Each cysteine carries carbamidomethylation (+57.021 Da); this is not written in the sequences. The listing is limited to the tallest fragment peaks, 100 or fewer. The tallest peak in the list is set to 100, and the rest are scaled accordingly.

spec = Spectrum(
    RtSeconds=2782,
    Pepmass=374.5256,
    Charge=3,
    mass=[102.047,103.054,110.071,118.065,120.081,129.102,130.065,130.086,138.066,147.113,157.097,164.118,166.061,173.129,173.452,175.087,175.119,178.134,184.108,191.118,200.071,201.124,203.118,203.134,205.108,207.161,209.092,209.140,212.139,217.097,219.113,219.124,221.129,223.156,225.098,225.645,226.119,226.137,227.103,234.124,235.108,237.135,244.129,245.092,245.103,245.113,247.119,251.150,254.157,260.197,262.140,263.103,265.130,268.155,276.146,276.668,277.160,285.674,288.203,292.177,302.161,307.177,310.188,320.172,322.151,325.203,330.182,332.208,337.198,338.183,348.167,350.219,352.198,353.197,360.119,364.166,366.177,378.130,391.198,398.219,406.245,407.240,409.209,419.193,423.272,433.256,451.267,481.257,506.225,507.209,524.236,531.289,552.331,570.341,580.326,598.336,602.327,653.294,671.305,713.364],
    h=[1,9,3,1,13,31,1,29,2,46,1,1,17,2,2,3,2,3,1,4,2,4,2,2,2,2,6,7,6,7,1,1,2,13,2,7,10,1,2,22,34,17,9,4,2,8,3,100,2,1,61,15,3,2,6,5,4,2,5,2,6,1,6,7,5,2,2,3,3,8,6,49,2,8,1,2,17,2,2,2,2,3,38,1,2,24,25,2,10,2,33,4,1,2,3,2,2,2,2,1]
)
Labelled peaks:
110.07  imm H
120.08  imm F
129.10  y(1)-H2O
130.09  y(1)-NH3
147.11  y(1)
173.13  internal VT-CO
201.12  internal VT
205.11  y(3)++
209.14  internal HV-CO
223.16  a(2)
226.14  b(4)++
235.11  internal FD-CO
237.14  internal HV
244.13  y(2)-H2O
245.11  y(2)-NH3
251.15  b(2)
262.14  y(2)
263.10  internal FD
320.17  internal HVT-H2O
332.21  b(3)-H2O
338.18  internal HVT
350.22  b(3)
378.13  internal DFD
391.20  y(3)-H2O
409.21  y(3)
423.27  a(4)
433.26  b(4)-H2O
451.27  b(4)
506.23  y(4)-H2O
507.21  y(4)-NH3
524.24  y(4)
570.34  a(5)
580.33  b(5)-H2O
598.34  b(5)
653.29  y(5)-H2O
671.31  y(5)
713.36  b(6)
Suggested sequence: LHVTFDFDK
Probability correct: 99%
PTMs: none
Formula: C53H76N12O15
Calculated monoisotopic mass: 1120.5553 Da
Mass error: -0.3 ppm
Share of listed intensity explained: 72%
Backbone bonds with an ion: 7 of 8
From protein: Outer membrane peptidoglycan-binding protein (SMUL_2633, A0AA86ANZ5)
Protein's organism: Sulfurospirillum multivorans
Neutral mass: 1120.555 Da
Stretches of unproven order: L1-H2

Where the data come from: Organisms in this study: Sulfurospirillum multivorans and Sulfurospirillum cavolei NBRC 109482. The sample: material: cells; extract: crude extract, short SDS gel cleanup. Cleavage enzyme: trypsin. Setup: Orbitrap Fusion, HCD.